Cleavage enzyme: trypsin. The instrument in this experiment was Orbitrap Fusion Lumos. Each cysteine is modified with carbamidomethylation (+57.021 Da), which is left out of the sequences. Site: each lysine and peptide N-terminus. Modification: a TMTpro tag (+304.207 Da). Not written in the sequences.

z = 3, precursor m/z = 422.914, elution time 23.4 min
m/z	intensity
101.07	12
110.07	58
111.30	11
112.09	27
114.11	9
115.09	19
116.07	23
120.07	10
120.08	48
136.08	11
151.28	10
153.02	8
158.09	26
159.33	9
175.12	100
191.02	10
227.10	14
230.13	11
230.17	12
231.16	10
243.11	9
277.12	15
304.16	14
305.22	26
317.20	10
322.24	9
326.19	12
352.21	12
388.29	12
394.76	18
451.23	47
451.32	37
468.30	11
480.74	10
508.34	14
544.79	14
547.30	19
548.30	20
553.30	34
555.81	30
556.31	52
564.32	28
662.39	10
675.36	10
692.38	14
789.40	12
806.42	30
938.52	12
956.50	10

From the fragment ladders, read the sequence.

The neutral mass is 1265.720 Da for the 3+ precursor at m/z 422.914.

y series from the C-terminal end, starting value H2O + H+ (19.018):
y1 175.12: +156.10 = R
y2 304.16: +129.04 = E
y3 451.23: +147.07 = F
y4 564.32: +113.09 = L/I
y5 692.38: +128.06 = Q
y6 806.42: +114.04 = N
The last y ion falls 460.31 short of MH+, which corresponds to R with the terminal +304.21

The spectrum is assigned to RNQLFER, calculated mass 1265.717 Da. Note that the steps do not separate L from I.

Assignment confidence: 0.99
Peaks accounted for: 101.07 -> immonium Q; 112.09 -> immonium R-NH3; 120.08 -> immonium F; 158.09 -> y1-NH3+; 175.12 -> y1+; 231.16 -> b1++; 304.16 -> y2+; 305.22 -> whole tag; 352.21 -> b3++; 451.23 -> y3+; 547.30 -> y4-NH3+; 564.32 -> y4+; 692.38 -> y5+; 789.40 -> y6-NH3+; 806.42 -> y6+